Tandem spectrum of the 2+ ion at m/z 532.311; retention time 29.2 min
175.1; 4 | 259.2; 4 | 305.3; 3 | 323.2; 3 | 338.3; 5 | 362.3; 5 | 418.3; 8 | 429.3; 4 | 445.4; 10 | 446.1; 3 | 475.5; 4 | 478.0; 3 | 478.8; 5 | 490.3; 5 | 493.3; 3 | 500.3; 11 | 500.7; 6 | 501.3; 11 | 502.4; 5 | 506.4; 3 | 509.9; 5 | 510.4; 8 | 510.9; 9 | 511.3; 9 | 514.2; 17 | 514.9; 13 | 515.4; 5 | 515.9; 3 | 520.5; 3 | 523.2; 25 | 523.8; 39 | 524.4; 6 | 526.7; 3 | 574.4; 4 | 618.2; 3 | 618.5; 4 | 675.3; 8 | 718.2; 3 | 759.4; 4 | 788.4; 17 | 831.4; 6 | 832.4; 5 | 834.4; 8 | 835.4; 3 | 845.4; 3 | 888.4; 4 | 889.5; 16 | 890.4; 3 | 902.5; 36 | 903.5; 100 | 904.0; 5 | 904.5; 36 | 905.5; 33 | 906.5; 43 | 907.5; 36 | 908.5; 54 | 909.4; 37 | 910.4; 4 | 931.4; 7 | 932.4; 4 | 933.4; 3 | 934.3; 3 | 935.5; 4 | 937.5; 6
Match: (+304.21)-GQQGLTR [probable, 90%]
Molecular formula: C38[13C]7H79N13[15N]2O14
Calculated monoisotopic mass: 1062.6106 Da
Matched intensity: 13%
Bond coverage: 6 of 6
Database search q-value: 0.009
From protein: Ribonucleases P/MRP protein subunit POP1 (POP1, Q99575)
Residues: 836-842
Species: Homo sapiens
Precursor neutral mass: 1062.607 Da
Ion assignments:
m/z 175.1: y1
m/z 362.3: b1
m/z 429.3: y4-17
m/z 490.3: b2
m/z 523.2: precursor-18^2
m/z 574.4: y5
m/z 618.5: b3
m/z 675.3: b4
m/z 788.4: b5
m/z 889.5: b6
m/z 890.4: b6 13C

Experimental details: Species: Homo sapiens. Experimental condition: material: cultured cells; mixed conditions: mesothelioma patient-derived cell lines 7T, 8T, 13T and healthy primary control cells. Protease for the digest: trypsin. Spectra were recorded on Orbitrap Fusion Lumos using CID fragmentation. Expect fragment mass errors of up to 0.5 m/z.